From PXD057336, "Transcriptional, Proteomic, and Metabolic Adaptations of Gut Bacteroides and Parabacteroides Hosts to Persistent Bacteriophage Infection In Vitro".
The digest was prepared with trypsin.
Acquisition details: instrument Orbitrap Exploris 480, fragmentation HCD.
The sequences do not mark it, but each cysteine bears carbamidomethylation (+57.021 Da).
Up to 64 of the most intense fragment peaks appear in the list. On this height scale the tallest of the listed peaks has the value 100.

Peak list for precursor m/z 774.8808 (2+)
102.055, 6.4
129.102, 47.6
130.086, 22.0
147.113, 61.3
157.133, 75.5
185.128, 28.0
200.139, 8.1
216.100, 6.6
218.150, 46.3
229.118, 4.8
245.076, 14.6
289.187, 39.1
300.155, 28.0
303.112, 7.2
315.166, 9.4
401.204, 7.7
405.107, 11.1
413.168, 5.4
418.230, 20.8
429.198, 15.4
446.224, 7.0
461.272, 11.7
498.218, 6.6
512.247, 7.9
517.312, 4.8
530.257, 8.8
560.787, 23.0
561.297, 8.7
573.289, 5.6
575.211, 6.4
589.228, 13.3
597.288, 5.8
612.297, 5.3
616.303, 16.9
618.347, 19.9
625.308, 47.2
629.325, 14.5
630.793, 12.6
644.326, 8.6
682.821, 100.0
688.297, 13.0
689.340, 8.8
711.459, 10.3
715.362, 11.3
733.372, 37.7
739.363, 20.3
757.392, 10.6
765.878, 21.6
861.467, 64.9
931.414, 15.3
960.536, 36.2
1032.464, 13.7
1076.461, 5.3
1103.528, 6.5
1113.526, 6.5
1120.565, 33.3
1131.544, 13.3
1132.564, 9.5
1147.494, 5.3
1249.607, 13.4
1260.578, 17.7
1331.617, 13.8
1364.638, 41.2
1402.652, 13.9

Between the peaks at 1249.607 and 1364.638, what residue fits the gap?
It works out to 115.031, which fits aspartate (D) (residue mass 115.027).

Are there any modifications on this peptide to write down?
No modification to report.

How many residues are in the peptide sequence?
Residues: 14.

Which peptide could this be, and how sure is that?
AIDECVKDTVEAAK - 99%

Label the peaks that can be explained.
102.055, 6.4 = imm E
129.102, 47.6 = y1-H2O
130.086, 22.0 = y1-NH3
147.113, 61.3 = y1
157.133, 75.5 = a2
185.128, 28.0 = b2
200.139, 8.1 = y2-H2O
216.100, 6.6 = unknown
218.150, 46.3 = y2
229.118, 4.8 = internal ID
245.076, 14.6 = internal DE
289.187, 39.1 = y3
300.155, 28.0 = b3
303.112, 7.2 = unknown
315.166, 9.4 = unknown
401.204, 7.7 = y4-NH3
405.107, 11.1 = internal DEC
413.168, 5.4 = unknown
418.230, 20.8 = y4
429.198, 15.4 = b4
446.224, 7.0 = unknown
461.272, 11.7 = unknown
498.218, 6.6 = unknown
512.247, 7.9 = unknown
517.312, 4.8 = unknown
530.257, 8.8 = unknown
560.787, 23.0 = y10(2+)
561.297, 8.7 = unknown
573.289, 5.6 = unknown
575.211, 6.4 = unknown
589.228, 13.3 = b5
597.288, 5.8 = unknown
612.297, 5.3 = unknown
616.303, 16.9 = y11-H2O(2+)
618.347, 19.9 = y6
625.308, 47.2 = y11(2+)
629.325, 14.5 = unknown
630.793, 12.6 = b11(2+)
644.326, 8.6 = unknown
682.821, 100.0 = y12(2+)
688.297, 13.0 = b6
689.340, 8.8 = unknown
711.459, 10.3 = unknown
715.362, 11.3 = y7-H2O
733.372, 37.7 = y7
739.363, 20.3 = y13(2+)
757.392, 10.6 = unknown
765.878, 21.6 = parent-H2O(2+)
861.467, 64.9 = y8
931.414, 15.3 = b8
960.536, 36.2 = y9
1032.464, 13.7 = b9
1076.461, 5.3 = unknown
1103.528, 6.5 = unknown
1113.526, 6.5 = b10-H2O
1120.565, 33.3 = y10
1131.544, 13.3 = b10
1132.564, 9.5 = unknown
1147.494, 5.3 = unknown
1249.607, 13.4 = y11
1260.578, 17.7 = b11
1331.617, 13.8 = b12
1364.638, 41.2 = y12
1402.652, 13.9 = b13

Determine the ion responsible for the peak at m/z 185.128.
m/z 185.128 is labelled b2, which refers to the first 2 residues (AI), charge 1+.

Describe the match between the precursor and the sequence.
Taking 774.8823 as the calculated m/z, the error equals -2.0 ppm.

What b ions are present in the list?
b2, b3, b4, b5, b6, b8, b9, b10, b11, b12 and b13.